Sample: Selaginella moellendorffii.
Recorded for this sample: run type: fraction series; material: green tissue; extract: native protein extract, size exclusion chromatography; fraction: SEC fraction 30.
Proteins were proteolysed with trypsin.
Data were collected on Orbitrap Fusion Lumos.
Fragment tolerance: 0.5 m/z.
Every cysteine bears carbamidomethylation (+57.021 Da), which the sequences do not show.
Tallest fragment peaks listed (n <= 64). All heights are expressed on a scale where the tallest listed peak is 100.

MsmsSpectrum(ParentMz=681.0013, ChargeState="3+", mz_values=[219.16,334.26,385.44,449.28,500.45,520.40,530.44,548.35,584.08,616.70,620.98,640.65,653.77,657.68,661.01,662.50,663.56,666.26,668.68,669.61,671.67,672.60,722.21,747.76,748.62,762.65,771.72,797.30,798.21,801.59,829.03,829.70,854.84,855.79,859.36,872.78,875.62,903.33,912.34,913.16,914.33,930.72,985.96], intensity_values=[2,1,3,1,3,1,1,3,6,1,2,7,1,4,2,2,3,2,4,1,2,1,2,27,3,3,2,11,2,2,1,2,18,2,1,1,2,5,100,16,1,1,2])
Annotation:
385.44  y(3)
500.45  y(4)
548.35  b(5)
584.08  y(10)++
640.65  y(11)++
657.68  y(17)+++
663.56  b(6)
747.76  y(13)++
797.30  y(14)++
801.59  y(7)
854.84  y(15)++
903.33  y(16)-H2O++
912.34  y(16)++
Ranked matches:
1) AFDDVDVIHVEDSVDPIR (confident, 99%)
Modifications: none | Mass error: +1.0 ppm | Organism: Selaginella moellendorffii | Measured neutral mass: 2039.982 Da | Order taken from the database: H9-E11, D12-V14, P16-R18